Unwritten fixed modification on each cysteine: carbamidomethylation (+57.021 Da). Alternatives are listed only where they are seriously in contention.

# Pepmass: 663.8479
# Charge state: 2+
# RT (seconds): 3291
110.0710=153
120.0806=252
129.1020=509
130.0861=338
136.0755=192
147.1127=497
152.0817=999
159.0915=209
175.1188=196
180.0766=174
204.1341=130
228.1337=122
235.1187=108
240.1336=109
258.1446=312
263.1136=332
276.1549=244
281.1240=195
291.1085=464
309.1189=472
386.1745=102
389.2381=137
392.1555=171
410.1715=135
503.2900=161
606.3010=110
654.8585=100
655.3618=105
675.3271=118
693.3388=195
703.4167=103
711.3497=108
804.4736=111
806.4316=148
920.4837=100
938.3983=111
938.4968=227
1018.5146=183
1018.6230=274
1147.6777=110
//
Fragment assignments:
m/z 147.1127: y1 +K
m/z 276.1549: y2 +E
m/z 389.2381: y3 +L
m/z 180.0766: b1 +(+42.01)-H
m/z 309.1189: b2 +E
m/z 129.1020: y1-H2O
m/z 130.0861: y1-NH3
m/z 258.1446: y2-H2O
m/z 291.1085: b2-H2O
m/z 392.1555: b3-H2O
m/z 152.0817: a1
m/z 281.1240: a2
m/z 228.1337: internal LN
m/z 110.0710: H immonium
Candidate: (+42.01)-HETLTSLNLEK (almost certain, 99%)
Molecular formula: C57H95N15O21; Monoisotopic mass: 1325.6827 Da; Bonds covered: 5 of 10; Protein match: Protein FAM162A (FAM162A, Q96A26)

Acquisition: The biological source of the sample is Homo sapiens. Sample details: clinical group: histologically normal; time: adult; material: adrenal gland; extract: SDS-PAGE gel protein fractionation; method: gel fractionation, LTQ Orbitrap Elite; fraction: 21. Proteolytic enzyme: trypsin. Spectra were acquired by HCD fragmentation.